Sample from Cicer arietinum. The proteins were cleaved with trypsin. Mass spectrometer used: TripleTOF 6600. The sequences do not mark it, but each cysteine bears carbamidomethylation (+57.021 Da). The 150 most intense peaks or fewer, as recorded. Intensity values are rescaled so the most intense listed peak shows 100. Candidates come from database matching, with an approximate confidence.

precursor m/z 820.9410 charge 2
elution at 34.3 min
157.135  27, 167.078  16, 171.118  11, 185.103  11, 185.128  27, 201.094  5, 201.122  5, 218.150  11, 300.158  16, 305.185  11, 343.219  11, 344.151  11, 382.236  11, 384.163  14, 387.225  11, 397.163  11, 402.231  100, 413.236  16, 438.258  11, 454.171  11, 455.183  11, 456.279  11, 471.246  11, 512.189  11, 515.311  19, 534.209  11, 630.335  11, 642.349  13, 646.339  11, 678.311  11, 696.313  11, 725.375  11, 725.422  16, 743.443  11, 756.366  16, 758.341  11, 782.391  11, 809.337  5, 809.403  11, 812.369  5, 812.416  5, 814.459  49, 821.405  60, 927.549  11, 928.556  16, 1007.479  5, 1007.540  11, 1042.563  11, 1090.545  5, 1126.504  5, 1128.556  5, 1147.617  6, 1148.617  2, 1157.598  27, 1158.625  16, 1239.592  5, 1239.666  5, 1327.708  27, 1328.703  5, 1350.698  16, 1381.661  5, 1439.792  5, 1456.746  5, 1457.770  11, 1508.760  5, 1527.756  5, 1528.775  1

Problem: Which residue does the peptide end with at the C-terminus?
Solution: Lysine, i.e. K.

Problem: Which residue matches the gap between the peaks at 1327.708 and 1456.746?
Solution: The difference is 129.038, which corresponds to glutamate (E), residue mass 129.043.

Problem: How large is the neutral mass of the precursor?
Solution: Computed: 1639.867 Da. Method: (m/z − 1.00728) × 2.

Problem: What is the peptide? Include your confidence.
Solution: LAEGLDDLALDIPSAK - almost certain, 99%

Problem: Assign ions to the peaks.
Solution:
| m/z | ion |
|---|---|
| 218.150 | y2 |
| 305.185 | y3 |
| 402.231 | y4 |
| 515.311 | y5 |
| 630.335 | y6 |
| 743.443 | y7 |
| 814.459 | y8 |
| 927.549 | y9 |
| 1042.563 | y10 |
| 1157.598 | y11 |
| 1327.708 | y13 |
| 1456.746 | y14 |
| 1527.756 | y15 |
| 185.128 | b2 |
| 1239.666 | b12 |
| 201.122 | y2-NH3 |
| 725.422 | y7-H2O |
| 696.313 | b7-H2O |
| 809.403 | b8-H2O |
| 157.135 | a2 |
| 812.416 | parent-NH3++ |
| 413.236 | int DLAL |
| 1328.703 | y13 iso1 |

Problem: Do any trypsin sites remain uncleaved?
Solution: No missed sites.

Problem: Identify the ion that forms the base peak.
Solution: m/z 402.231 represents y4, namely the last 4 residues (PSAK), charge 1+.